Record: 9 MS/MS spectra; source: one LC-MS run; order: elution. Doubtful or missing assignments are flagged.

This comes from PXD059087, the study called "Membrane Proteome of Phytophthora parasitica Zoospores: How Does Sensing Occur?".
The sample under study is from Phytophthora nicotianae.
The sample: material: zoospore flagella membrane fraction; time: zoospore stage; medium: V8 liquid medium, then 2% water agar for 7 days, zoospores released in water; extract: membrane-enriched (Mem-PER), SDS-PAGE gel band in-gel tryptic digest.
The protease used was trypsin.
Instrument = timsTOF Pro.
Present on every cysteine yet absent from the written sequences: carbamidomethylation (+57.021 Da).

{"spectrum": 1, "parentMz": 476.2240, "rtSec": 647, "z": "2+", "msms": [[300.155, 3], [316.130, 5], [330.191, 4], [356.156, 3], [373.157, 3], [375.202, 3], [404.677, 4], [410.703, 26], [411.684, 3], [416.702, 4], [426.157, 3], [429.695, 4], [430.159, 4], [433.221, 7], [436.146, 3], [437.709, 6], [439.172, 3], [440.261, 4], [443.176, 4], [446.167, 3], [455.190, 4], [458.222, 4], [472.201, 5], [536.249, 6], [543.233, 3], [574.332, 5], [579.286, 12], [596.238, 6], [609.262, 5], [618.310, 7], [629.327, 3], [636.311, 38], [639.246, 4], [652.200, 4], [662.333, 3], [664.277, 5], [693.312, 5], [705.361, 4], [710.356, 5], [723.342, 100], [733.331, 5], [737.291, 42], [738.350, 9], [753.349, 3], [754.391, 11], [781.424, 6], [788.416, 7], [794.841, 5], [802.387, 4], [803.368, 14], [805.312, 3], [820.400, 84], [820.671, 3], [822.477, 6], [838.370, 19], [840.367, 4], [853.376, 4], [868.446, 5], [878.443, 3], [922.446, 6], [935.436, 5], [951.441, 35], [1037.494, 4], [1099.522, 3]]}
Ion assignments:
- 579.286: y4
- 636.311: y5
- 723.342: y6
- 820.400: y7
- 410.703: y7 2+
- 316.130: b3
- 373.157: b4
- 433.221: y3-NH3
- 618.310: y5-H2O
- 802.387: y7-H2O
- 803.368: y7-NH3
- 951.441: precursor
Candidate peptides:
* MPSGEFQR (prob. 75%)

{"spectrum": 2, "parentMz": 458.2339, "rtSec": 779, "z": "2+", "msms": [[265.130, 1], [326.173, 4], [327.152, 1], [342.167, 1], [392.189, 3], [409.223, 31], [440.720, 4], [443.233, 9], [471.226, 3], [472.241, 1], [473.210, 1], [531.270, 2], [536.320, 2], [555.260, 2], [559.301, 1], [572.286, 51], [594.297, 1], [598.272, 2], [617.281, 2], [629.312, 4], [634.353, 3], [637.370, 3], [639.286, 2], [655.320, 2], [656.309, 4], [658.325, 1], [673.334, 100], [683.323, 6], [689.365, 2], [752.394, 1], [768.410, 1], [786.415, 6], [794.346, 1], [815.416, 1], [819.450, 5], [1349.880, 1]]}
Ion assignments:
- 409.223: y3
- 572.286: y4
- 673.334: y5
- 786.415: y6
- 392.189: y3-NH3
- 555.260: y4-NH3
- 655.320: y5-H2O
- 656.309: y5-NH3
- 768.410: y6-H2O
- 326.173: b3-H2O
Candidate peptides:
* ELTYYAR (prob. 90%)
Modifications: none; Residues whose order the peaks leave open: Y5-R7

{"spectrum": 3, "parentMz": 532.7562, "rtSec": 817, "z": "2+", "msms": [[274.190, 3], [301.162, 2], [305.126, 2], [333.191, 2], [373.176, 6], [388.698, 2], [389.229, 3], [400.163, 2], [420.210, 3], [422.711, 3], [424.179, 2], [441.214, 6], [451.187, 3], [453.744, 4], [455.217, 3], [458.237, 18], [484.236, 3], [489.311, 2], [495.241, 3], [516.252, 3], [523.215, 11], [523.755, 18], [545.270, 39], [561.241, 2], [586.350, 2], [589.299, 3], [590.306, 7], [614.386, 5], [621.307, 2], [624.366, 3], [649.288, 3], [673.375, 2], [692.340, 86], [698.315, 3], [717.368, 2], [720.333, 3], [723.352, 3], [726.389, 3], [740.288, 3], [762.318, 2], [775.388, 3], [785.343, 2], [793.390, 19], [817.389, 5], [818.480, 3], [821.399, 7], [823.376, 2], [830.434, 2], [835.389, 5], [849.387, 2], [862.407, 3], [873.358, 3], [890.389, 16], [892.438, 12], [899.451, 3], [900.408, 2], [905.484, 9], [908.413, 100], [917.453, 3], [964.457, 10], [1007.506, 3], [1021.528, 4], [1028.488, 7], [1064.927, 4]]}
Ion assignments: no assignments
Candidate peptides: no confident match

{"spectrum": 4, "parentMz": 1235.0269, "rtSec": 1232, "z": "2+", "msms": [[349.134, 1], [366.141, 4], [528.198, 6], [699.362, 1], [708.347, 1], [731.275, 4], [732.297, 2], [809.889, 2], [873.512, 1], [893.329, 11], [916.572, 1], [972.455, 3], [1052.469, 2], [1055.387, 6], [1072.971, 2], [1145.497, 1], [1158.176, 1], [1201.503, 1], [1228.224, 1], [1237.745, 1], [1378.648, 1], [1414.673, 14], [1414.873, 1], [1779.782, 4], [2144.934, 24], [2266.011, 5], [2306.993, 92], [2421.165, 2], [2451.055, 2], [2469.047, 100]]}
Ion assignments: no assignments
Candidate peptides: unknown

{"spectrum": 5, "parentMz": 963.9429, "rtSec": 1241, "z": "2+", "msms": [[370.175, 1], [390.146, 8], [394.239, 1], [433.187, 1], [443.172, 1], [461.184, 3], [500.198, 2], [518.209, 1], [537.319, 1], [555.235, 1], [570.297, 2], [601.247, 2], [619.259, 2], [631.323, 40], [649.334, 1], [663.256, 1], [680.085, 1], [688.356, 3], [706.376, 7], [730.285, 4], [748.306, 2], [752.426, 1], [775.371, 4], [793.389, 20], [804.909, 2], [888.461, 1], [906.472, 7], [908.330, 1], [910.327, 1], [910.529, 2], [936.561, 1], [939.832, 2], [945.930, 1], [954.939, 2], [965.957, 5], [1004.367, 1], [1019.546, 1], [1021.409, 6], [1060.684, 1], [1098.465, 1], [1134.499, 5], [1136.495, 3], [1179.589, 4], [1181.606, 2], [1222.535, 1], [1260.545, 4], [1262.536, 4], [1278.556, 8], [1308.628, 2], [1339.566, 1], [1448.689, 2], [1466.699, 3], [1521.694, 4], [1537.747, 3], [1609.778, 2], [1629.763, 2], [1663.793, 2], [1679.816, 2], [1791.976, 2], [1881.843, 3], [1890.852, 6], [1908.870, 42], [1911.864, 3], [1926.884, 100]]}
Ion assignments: no assignments
Candidate peptides: unknown

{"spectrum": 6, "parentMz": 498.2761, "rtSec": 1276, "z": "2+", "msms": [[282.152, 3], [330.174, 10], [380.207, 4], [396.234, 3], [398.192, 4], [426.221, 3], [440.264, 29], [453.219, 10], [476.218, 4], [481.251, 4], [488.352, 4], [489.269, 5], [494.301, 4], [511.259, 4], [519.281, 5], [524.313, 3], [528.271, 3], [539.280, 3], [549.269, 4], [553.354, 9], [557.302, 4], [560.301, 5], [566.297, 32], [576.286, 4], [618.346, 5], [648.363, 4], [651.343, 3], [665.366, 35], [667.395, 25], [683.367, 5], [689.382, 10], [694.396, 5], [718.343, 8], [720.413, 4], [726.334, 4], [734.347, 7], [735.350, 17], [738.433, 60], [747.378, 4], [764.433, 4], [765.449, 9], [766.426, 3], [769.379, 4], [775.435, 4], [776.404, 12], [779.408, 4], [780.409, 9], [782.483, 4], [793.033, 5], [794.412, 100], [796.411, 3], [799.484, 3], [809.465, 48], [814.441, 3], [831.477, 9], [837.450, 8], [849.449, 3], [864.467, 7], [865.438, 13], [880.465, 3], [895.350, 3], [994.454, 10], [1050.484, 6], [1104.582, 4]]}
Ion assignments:
- 440.264: y4
- 553.354: y5
- 667.395: y6
- 738.433: y7
- 809.465: y8
- 489.269: precursor-H2O 2+
Candidate peptides:
* WAANLPAPR (prob. 90%)
Modifications: none; Residues whose order the peaks leave open: P6-R9

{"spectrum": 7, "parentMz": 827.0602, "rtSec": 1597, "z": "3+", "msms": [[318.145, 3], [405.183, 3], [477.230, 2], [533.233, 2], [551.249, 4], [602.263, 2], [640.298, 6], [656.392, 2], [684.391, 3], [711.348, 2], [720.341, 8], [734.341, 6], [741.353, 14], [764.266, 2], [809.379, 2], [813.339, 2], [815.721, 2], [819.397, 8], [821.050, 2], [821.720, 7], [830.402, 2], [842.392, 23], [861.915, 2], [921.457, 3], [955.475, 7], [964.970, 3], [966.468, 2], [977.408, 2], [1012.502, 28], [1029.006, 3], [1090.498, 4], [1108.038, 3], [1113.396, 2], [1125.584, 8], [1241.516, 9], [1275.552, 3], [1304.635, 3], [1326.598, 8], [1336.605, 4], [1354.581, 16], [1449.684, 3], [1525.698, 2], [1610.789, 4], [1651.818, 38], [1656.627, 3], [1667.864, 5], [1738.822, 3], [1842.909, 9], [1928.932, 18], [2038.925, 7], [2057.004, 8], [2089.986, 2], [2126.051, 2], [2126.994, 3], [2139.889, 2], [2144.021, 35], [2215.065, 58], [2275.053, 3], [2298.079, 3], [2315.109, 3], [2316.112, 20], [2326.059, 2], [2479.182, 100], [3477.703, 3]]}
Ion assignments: no assignments
Candidate peptides: no confident match

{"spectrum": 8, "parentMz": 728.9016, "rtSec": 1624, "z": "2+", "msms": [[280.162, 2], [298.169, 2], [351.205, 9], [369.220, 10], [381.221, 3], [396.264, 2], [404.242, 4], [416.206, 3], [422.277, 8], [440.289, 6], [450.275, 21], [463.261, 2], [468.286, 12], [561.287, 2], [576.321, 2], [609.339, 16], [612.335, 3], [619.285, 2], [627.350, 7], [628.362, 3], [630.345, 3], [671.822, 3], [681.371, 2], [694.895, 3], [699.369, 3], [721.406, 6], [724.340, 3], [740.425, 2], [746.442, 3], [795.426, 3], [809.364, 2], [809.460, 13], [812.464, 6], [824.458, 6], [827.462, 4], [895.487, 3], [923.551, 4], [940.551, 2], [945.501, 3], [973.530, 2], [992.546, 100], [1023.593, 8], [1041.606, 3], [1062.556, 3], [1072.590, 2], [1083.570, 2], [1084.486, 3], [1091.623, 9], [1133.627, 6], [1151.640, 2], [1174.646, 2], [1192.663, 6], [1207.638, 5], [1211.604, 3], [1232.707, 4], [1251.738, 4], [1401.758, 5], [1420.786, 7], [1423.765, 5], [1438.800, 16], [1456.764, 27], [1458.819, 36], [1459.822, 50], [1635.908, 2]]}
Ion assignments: no assignments
Candidate peptides: no confident match

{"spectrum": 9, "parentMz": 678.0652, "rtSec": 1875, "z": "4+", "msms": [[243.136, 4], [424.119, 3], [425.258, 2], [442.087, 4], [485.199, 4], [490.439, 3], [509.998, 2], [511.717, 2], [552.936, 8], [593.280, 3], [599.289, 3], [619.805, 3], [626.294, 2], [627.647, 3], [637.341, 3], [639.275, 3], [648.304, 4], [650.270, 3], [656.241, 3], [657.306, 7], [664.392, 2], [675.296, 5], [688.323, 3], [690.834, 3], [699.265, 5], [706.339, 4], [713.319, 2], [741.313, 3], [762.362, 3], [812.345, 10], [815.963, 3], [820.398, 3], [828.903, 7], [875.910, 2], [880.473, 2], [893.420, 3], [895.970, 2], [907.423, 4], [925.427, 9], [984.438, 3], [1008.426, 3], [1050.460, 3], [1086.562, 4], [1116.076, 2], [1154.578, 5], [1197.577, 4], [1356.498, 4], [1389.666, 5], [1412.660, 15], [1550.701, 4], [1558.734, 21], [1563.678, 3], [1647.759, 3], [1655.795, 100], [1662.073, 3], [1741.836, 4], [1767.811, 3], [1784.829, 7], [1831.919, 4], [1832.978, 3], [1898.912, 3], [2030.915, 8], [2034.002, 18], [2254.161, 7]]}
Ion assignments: no assignments
Candidate peptides: no confident match